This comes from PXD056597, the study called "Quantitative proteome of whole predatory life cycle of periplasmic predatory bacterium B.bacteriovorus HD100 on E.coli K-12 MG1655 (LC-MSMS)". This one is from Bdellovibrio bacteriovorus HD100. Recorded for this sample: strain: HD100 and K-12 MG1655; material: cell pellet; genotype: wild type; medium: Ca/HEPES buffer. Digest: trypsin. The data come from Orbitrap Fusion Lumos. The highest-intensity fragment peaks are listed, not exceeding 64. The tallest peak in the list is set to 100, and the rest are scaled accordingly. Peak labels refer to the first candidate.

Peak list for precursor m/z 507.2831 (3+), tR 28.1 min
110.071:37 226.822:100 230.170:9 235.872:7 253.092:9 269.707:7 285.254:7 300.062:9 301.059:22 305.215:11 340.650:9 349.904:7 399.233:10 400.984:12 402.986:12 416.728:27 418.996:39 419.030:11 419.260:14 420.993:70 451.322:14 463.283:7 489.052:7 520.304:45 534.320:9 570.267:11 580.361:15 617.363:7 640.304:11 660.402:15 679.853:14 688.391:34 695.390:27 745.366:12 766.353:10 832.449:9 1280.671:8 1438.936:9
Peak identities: 451.322 (y1 +K(+304.21)), 580.361 (y2 +E), 695.390 (y3 +D), 832.449 (y4 +H), 416.728 (y4(2+)), 419.260 (b1 +(+304.21)-N), 520.304 (b2 +T), 617.363 (b3 +P), 688.391 (b4 +A), 660.402 (a4), 110.071 (imm. H), 305.215 (tag ion)
Potential peptides:
  (+304.21)-NTPAHDEK(+304.21) (0.99)
Mods: a TMTpro tag on the N-terminus and a TMTpro tag on K8 | Calculated mass: 1518.8288 Da | Mass error: -0.8 ppm | Intensity explained: 37% | Precursor neutral mass: 1518.827 Da | Order taken from the database: none